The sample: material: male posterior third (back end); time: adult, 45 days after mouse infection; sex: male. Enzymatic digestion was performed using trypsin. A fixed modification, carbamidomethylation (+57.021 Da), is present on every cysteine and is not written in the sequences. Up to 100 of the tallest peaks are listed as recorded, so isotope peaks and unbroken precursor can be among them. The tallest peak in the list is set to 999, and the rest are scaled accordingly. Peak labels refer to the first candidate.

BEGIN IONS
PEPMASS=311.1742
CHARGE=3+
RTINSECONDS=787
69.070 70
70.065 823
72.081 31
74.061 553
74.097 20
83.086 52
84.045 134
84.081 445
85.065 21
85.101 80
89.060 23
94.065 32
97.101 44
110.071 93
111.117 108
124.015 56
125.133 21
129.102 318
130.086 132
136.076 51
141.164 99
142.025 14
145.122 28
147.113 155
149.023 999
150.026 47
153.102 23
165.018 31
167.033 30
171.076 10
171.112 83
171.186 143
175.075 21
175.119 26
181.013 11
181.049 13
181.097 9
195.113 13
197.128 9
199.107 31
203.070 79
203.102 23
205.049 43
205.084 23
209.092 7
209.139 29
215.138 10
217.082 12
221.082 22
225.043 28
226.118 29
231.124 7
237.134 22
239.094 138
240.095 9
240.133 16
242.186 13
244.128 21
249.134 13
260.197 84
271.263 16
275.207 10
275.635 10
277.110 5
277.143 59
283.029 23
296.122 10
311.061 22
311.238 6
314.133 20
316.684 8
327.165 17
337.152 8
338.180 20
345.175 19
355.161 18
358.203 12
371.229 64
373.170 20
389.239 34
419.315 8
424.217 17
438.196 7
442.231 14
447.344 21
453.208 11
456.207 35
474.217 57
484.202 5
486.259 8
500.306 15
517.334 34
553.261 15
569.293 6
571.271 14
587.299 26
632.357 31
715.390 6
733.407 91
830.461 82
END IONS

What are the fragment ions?
immonium P at 70.07, y1++ at 74.06, immonium E-H2O at 84.05, immonium K-NH3 at 84.08, y1-H2O at 129.10, y1-NH3 at 130.09, y1 at 147.11, a2 at 171.11, b2-H2O at 181.10, b2 at 199.11, y2-H2O at 242.19, y2 at 260.20, internal-PTD-H2O at 296.12, internal-PTD at 314.13, y5++ at 316.68, internal-TDK-H2O at 327.17, internal-TDK at 345.18, internal-DKE-H2O at 355.16, y6-H2O++ at 358.20, y3-H2O at 371.23, internal-DKE at 373.17, y3 at 389.24, internal-PTDK at 442.23, internal-TDKE at 474.22, internal-DKEL at 486.26, y4-NH3 at 500.31, y4 at 517.33, internal-PTDKE at 571.27, y5 at 632.36, y6-H2O at 715.39, y6 at 733.41, y7 at 830.46

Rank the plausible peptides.
TPTDKELK (prob. 99%)

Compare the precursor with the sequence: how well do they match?
Since the calculated m/z is 311.1747, the error works out to -1.5 ppm.